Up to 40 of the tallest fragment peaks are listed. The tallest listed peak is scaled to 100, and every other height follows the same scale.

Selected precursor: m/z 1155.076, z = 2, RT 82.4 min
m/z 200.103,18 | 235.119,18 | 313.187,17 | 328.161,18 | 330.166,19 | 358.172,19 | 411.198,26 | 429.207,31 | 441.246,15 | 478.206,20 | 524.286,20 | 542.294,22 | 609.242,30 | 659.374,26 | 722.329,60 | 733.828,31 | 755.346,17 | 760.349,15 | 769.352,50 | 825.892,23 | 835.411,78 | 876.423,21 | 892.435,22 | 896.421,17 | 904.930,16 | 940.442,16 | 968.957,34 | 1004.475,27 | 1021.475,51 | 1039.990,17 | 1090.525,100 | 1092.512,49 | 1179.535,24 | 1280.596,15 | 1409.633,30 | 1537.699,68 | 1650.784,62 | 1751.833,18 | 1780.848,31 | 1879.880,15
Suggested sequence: PHNEMLLGEASTEGAITGAGAALV (very high)
Chemical formula: C98H161N27O35S
Monoisotopic mass: 2308.1369 Da
Explained intensity: 74%
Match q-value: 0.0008
Precursor neutral mass: 2308.137 Da
Order taken from the database: P1-H2, N3-E4, L23-V24
Peak labels:
m/z 659.374: y8
m/z 235.119: b2
m/z 478.206: b4
m/z 609.242: b5
m/z 722.329: b6
m/z 835.411: b7
m/z 892.435: b8
m/z 1021.475: b9
m/z 1092.512: b10
m/z 1179.535: b11
m/z 1280.596: b12
m/z 1409.633: b13
m/z 733.828: b14++
m/z 1537.699: b15
m/z 769.352: b15++
m/z 1650.784: b16
m/z 825.892: b16++
m/z 1751.833: b17
m/z 876.423: b17++
m/z 904.930: b18++
m/z 1879.880: b19
m/z 940.442: b19++
m/z 968.957: b20++
m/z 1004.475: b21++
m/z 1039.990: b22++
m/z 760.349: b15-H2O++
m/z 896.421: b18-NH3++
m/z 200.103: internal AGA
m/z 313.187: internal GAAL

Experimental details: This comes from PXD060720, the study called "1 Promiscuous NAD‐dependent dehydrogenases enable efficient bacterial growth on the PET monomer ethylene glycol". Biological source: Paracoccus denitrificans SD1. Conditions of this sample: material: cells. Enzyme: trypsin. Data were collected with HCD fragmentation on Orbitrap Exploris 480.